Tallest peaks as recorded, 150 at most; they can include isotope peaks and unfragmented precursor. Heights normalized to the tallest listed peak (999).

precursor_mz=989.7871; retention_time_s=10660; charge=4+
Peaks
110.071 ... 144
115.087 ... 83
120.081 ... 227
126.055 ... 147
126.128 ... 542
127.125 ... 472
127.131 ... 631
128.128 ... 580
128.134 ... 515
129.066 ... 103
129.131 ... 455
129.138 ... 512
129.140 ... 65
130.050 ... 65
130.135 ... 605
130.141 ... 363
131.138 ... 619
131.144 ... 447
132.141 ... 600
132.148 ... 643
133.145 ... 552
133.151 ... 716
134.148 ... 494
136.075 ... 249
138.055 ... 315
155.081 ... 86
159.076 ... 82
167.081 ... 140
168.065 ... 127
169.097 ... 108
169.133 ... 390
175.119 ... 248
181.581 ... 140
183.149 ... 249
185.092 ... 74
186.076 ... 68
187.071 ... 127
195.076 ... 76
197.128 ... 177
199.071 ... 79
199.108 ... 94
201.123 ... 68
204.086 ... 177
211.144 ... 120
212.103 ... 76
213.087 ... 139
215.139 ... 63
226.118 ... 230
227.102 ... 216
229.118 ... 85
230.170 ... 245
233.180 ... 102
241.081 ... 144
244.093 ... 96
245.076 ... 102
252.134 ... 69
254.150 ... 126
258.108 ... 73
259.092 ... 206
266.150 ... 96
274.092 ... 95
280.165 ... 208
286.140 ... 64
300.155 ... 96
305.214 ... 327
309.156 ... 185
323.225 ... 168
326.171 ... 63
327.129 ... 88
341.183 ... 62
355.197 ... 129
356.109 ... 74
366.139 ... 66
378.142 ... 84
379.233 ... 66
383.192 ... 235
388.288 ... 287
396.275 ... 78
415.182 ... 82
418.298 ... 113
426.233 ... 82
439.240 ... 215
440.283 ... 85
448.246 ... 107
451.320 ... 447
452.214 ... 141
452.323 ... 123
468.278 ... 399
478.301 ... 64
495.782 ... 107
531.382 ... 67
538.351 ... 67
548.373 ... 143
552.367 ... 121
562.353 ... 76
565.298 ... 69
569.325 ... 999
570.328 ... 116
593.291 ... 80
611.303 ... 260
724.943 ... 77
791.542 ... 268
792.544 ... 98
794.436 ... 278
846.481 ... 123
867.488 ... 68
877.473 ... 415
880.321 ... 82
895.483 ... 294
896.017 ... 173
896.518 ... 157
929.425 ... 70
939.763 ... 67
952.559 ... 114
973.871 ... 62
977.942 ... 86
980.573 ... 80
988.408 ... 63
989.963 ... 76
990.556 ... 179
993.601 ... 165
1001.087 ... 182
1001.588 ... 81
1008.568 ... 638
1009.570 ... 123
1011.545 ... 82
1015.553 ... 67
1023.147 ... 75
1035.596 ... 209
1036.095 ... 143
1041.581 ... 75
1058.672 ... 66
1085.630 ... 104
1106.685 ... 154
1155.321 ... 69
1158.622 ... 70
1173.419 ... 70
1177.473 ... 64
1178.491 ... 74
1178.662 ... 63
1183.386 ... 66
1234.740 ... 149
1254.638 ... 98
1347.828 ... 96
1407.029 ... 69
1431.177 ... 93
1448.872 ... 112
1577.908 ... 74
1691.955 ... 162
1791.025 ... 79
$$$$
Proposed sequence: (tmtpro)-YTPQTLPVGELDAVS(ph)PIVNETLQLSDALK(tmtpro)R (firm, 99%)
Calculated monoisotopic mass: 3955.1204 Da; Intensity explained: 61%; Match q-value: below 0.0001; Organism: Homo sapiens; Measured neutral mass: 3955.119 Da; Stretches of unproven order: P3-Q4, P7-S15, S25-D26, A27-K29
Ion assignments:
126.13 → reporter ion
127.13 → reporter ion
127.13 → reporter ion
128.13 → reporter ion
128.13 → reporter ion
129.13 → reporter ion
129.14 → reporter ion
129.14 → reporter ion
130.14 → reporter ion
130.14 → reporter ion
131.14 → reporter ion
131.14 → reporter ion
132.14 → reporter ion
132.15 → reporter ion
133.15 → reporter ion
133.15 → reporter ion
134.15 → reporter ion
136.08 → immonium Y
175.12 → y1
254.15 → internal PVG
286.14 → internal VGE
300.16 → internal GEL
305.21 → cleaved tag
378.14 → internal S(ph)PI
383.19 → internal PVGE
396.28 → y4++
415.18 → internal GELD
440.28 → a1
468.28 → b1
569.33 → b2
570.33 → b2 M+1
611.30 → internal PVGELD
724.94 → y10++
791.54 → y4
792.54 → y4 M+1
794.44 → b4
846.48 → y12++
867.49 → a5
877.47 → b5-H2O
895.48 → b5
896.02 → y13++
896.52 → y13++ M+1
952.56 → y14++
980.57 → a6
993.60 → y6
1001.09 → y15++
1001.59 → y15++ M+1
1008.57 → b6
1009.57 → b6 M+1
1035.60 → y16-H3PO4++
1036.10 → y16-H3PO4++ M+1
1106.69 → y7
1234.74 → y8
1347.83 → y9
1448.87 → y10
1577.91 → y11
1691.96 → y12
1791.03 → y13

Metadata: Source species: Homo sapiens. Recorded for this sample: material: cortical organoids. The digest was prepared with trypsin. Fragmentation: HCD; instrument: Orbitrap Fusion Lumos.